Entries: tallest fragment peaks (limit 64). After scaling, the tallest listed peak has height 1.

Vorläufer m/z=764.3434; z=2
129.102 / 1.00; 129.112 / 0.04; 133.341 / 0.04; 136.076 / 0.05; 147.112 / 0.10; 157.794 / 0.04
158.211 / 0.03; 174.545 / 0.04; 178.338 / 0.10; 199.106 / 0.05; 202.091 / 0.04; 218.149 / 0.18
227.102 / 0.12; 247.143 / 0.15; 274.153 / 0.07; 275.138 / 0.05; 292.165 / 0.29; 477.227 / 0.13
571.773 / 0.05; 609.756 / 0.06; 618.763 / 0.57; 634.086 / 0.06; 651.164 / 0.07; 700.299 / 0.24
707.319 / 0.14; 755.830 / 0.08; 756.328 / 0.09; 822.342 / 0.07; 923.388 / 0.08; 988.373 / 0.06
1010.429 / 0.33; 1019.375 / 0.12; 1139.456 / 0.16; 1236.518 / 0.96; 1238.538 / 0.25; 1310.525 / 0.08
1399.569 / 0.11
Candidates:
#1 KYPESTDTESGDAK - very high
Monoisotopic mass: 1526.6736 Da; Mass error: -0.9 ppm; Share of listed intensity explained: 82%; Backbone bonds with an ion: 10 of 13; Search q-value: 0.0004; From protein: Cylicin-1 (CYLC1, P35663); Order taken from the database: T8-E9, S10-D12
Annotated peaks:
* 147.112 = y1
* 218.149 = y2
* 477.227 = y5
* 707.319 = y7
* 822.342 = y8
* 923.388 = y9
* 1010.429 = y10
* 1139.456 = y11
* 1236.518 = y12
* 618.763 = y12 2+
* 1399.569 = y13
* 700.299 = y13 2+
* 292.165 = b2
* 1310.525 = b12
* 129.102 = y1-H2O
* 609.756 = y12-H2O 2+
* 274.153 = b2-H2O
* 275.138 = b2-NH3
* 755.830 = parent-NH3 2+
* 199.106 = internal PE-CO
* 227.102 = internal PE
* 136.076 = imm. Y
* 756.328 = parent-NH3 2+ iso1

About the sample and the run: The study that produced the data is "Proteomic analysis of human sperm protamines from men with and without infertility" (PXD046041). The sample was taken from Homo sapiens. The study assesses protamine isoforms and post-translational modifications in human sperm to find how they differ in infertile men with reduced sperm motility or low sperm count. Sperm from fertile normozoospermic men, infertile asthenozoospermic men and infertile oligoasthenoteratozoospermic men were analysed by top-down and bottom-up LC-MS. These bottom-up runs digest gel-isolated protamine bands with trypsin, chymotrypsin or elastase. Sample details: material: sperm; extract: acid-extracted protamines, gel bands of protamine 1 and 2. Cleaved with trypsin. The instrument used was Orbitrap Fusion Lumos.